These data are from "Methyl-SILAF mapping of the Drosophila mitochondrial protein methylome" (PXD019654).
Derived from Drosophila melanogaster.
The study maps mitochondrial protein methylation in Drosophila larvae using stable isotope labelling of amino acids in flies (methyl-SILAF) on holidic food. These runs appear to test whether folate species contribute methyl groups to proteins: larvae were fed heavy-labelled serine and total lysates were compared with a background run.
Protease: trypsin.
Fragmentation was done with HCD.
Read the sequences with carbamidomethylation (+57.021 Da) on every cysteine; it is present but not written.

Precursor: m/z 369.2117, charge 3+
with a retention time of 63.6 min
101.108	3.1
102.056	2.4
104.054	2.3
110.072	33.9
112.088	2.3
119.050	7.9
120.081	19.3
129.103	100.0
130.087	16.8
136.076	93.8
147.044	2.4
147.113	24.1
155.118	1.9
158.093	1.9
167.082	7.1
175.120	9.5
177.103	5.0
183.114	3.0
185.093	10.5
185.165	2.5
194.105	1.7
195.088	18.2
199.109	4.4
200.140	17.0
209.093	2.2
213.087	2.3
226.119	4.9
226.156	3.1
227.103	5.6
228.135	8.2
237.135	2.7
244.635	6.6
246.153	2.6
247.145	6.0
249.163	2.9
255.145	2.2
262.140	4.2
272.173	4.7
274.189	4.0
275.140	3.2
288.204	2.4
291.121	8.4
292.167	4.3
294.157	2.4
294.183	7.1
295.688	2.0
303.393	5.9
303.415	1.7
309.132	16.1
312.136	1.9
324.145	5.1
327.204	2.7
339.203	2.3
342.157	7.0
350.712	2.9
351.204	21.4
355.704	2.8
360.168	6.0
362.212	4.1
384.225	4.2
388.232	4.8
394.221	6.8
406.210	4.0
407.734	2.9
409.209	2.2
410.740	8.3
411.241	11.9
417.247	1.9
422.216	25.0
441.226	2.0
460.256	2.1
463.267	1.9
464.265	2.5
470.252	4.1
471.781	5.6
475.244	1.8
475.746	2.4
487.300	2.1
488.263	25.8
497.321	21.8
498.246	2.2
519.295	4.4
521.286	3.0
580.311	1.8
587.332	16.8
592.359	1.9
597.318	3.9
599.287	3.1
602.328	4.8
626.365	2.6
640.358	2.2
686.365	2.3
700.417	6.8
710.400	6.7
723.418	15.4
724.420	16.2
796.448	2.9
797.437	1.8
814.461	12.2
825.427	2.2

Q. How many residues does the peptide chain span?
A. A total of 9 residues.

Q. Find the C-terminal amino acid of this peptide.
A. K (lysine).

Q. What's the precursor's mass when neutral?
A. In daltons, 1104.613, from (m/z − 1.00728) × 3.

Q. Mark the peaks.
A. 147.113 is y1 +K, 294.183 is y2 +F, 351.204 is y3 +G, 488.263 is y4 +H, 244.635 is y4 2+, 587.332 is y5 +V, 700.417 is y6 +L, 350.712 is y6 2+, 814.461 is y7 +N, 407.734 is y7 2+, 471.781 is y8 2+ +K, 292.167 is b2 +YK, 406.210 is b3 +N, 519.295 is b4 +L, 129.103 is y1-H2O, 130.087 is y1-NH3, 470.252 is y4-H2O, 797.437 is y7-NH3, 463.267 is y8-NH3 2+, 275.140 is b2-NH3, 294.157 is internal-VHG, 327.204 is internal-NLV, 342.157 is internal-HGF, 441.226 is internal-VHGF, 464.265 is internal-NLVH, 101.108 is immonium K, 110.072 is immonium H, 120.081 is immonium F, 136.076 is immonium Y

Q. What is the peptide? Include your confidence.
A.
- YKNLVHGFK, 99%

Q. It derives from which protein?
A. Phosphate carrier protein, mitochondrial (Mpcp2, Q9XZE4), residues 97 to 105.